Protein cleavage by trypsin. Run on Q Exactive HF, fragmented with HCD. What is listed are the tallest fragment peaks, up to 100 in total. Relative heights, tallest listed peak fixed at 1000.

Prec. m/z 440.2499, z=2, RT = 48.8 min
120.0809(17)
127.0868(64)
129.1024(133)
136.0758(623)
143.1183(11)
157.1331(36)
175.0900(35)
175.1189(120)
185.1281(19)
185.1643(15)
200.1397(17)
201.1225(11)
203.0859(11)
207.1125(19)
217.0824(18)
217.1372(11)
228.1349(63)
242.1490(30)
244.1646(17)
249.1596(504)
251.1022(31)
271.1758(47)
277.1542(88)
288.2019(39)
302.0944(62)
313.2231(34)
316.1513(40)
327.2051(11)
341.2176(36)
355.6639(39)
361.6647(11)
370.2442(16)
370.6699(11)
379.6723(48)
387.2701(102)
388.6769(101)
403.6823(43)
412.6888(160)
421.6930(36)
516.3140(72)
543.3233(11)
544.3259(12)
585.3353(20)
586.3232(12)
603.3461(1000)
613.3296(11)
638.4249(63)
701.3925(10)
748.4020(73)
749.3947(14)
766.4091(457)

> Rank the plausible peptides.
IYSEVIR
Confidence in the match: confident, 99%
Alternatives: none close

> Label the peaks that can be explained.
y1+ 175.1189
y2+ 288.2019
y3+ 387.2701
y4+ 516.3140
y5+ 603.3461
y6+ 766.4091
b2+ 277.1542
y2-NH3+ 271.1758
y3-NH3+ 370.2442
y5-H2O+ 585.3353
y5-NH3+ 586.3232
y6-H2O+ 748.4020
a2+ 249.1596
internal SE 217.0824
internal YS 251.1022
internal SEV 316.1513
imm. Y 136.0758

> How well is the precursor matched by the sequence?
Expected m/z 440.2504; deviation -1.0 ppm.

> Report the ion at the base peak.
m/z 603.3461 is y5+: the last 5 residues (SEVIR), charge 1+.